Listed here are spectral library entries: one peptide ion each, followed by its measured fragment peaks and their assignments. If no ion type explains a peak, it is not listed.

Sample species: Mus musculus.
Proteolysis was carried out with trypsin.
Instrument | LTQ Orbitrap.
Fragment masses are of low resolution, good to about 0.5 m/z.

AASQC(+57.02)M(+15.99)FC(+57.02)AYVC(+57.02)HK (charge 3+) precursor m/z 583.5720
536.6 : 100 = y12 3+
804.1 : 63 = y12 2+
530.5 : 55 = y12-H2O 3+
696.6 : 25 = y10 2+
560.2 : 13 = y13 3+
760.6 : 12 = y11 2+
777.4 : 4 = y6
543.2 : 3 = y4
706.5 : 3 = y5
353.8 : 3 = y5 2+
444.4 : 2 = y3
707.3 : 1 = y5 iso1
544.4 : 1 = y4 iso1
778.3 : 1 = y6 iso1
P(correct): 99%